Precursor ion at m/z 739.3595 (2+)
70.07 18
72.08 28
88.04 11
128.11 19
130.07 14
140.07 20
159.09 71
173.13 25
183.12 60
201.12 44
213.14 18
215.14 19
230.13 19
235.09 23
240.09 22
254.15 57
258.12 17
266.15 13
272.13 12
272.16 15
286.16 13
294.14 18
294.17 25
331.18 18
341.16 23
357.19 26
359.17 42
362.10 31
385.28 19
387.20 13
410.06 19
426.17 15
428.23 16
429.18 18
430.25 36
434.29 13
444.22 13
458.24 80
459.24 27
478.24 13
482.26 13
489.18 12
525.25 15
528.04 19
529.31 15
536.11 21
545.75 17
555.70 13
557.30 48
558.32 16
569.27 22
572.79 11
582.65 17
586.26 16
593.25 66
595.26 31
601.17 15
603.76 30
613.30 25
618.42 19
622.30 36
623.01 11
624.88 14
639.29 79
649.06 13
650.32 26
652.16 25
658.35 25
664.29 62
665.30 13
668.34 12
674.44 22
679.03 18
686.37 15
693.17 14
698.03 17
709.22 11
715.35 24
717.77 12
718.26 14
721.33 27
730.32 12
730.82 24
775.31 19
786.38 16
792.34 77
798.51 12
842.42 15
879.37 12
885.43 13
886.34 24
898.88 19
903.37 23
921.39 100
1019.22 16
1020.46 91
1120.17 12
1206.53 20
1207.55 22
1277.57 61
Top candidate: VTAWVEQASDRTD [high]
Modifications: none | Molecular formula: C62H96N18O24 | Explained intensity: 54% | Cleavages seen: 8 of 12 | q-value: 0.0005 | Source protein: Poly(3-hydroxyalkanoate) polymerase subunit PhaC (phaC, I3R9Z4) | Residues the ladder does not order: V1-T2, S9-R11, T12-D13
Peak annotations: 235.09 [y2], 593.25 [y5], 664.29 [y6], 792.34 [y7], 921.39 [y8], 1020.46 [y9], 1206.53 [y10], 603.76 [y10++], 1277.57 [y11], 639.29 [y11++], 201.12 [b2], 272.16 [b3], 458.24 [b4], 557.30 [b5], 885.43 [b8], 622.30 [b11++], 775.31 [y7-NH3], 903.37 [y8-H2O], 595.26 [y10-NH3++], 183.12 [b2-H2O], 254.15 [b3-H2O], 668.34 [b6-H2O], 613.30 [b11-H2O++], 173.13 [a2], 730.82 [parent-NH3++], 230.13 [internal-AW-CO], 258.12 [internal-AW], 341.16 [internal-SDR-H2O], 357.19 [internal-AWV], 359.17 [internal-SDR], 72.08 [immonium V], 88.04 [immonium D], 159.09 [immonium W]

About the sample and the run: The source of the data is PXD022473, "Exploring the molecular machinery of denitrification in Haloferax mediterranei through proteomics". The analysed material came from Haloferax mediterranei ATCC 33500. Conditions of this sample: strain: R-4 (ATCC 33500); material: membrane fraction (detergent micelles); genotype: wild type; treatment: anaerobic with 50 mM nitrate (denitrifying); time: 6 days anaerobic incubation; medium: 20% salt water with 0.5% yeast extract; extract: Triton X-100 solubilised membrane proteins; method: reversed-phase peptide LC, positive ESI QTOF, Auto MS/MS. The peptides come from proteins digested with trypsin. Acquired with CID fragmentation.